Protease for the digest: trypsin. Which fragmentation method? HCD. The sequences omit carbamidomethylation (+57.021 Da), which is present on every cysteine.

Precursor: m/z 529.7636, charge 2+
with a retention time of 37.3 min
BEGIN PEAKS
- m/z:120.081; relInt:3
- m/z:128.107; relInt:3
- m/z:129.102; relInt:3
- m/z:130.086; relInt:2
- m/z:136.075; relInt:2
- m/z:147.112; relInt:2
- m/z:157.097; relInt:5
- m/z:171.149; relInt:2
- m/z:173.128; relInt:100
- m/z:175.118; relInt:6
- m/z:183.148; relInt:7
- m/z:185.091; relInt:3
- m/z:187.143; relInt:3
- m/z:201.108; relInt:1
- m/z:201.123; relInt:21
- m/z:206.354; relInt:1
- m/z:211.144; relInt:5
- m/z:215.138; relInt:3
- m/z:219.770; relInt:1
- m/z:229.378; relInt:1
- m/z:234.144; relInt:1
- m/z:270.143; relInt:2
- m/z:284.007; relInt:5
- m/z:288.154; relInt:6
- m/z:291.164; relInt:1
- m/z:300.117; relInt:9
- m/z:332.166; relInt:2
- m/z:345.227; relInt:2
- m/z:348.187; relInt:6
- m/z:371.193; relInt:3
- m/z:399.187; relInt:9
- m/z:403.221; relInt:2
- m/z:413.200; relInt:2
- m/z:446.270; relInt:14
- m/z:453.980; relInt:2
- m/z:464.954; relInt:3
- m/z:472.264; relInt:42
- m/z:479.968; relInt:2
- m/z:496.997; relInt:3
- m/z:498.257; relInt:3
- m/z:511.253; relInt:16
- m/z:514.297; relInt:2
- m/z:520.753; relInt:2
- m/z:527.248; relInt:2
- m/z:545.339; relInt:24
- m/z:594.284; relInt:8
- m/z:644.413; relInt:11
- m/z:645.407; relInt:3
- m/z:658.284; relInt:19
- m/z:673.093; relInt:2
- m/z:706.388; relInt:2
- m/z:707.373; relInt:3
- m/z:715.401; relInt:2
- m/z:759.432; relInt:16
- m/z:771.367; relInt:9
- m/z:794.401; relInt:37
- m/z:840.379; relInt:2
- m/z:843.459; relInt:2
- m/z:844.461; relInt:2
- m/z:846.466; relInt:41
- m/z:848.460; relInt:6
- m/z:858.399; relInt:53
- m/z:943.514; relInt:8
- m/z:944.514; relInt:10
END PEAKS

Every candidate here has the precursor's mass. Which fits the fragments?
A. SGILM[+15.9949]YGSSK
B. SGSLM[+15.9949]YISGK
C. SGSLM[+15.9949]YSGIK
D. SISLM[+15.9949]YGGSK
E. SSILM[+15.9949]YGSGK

D, that is, SISLM[+15.9949]YGGSK.

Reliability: confident, 99%
Annotated peaks: y1-H2O (129.102), y1-NH3 (130.086), imm. Y (136.075), y1 (147.112), a2 (173.128), b2 (201.123), y2 (234.144), b3-H2O (270.143), b3 (288.154), y3 (291.164), y4 (348.187), y5 (511.253), parent-H2O^2+ (520.753), y6-CH4SO (594.284), y6 (658.284), y7-CH4SO (707.373), y7 (771.367), y8-CH4SO (794.401), y8 (858.399)